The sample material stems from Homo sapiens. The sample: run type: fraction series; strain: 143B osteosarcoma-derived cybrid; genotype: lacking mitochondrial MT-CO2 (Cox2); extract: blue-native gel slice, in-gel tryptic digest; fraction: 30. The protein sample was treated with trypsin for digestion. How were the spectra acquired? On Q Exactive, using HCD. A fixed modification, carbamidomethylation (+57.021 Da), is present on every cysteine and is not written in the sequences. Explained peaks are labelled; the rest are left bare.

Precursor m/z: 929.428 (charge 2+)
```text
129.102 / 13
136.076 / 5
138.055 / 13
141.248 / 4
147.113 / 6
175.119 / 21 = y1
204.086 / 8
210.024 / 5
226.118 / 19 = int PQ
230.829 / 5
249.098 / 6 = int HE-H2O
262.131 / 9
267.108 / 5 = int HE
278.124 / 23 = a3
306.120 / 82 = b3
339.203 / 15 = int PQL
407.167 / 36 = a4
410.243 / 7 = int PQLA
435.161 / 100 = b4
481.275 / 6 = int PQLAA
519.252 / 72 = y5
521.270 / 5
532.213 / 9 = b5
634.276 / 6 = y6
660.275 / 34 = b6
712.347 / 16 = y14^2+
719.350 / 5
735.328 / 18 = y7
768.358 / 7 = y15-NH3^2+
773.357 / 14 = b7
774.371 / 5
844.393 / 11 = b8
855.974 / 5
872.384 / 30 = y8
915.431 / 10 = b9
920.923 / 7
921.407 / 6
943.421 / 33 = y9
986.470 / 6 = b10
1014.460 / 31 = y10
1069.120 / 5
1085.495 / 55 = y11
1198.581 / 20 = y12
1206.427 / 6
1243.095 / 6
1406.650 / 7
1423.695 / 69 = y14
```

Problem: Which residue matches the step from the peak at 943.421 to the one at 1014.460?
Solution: Delta = 71.039; match: alanine (A) (residue mass 71.037).

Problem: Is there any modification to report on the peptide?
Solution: Yes, it has cyclisation to pyroglutamate on the N-terminus.

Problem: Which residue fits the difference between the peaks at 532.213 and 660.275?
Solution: The distance between the peaks is 128.062, which fits the residue mass of glutamine (Q), 128.059.

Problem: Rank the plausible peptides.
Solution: [Gln->pyro-Glu]-QGHEPQLAAAHTDGASER
Estimated confidence: confident
Other possibilities: none in contention

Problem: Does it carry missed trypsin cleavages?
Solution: Missed cleavages: none.

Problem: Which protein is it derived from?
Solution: V-type proton ATPase 116 kDa subunit a 3 (TCIRG1, Q13488), residues 134 to 151.

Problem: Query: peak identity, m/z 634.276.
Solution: The annotation at m/z 634.276 is y6, which stands for the last 6 residues (DGASER), charge 1+.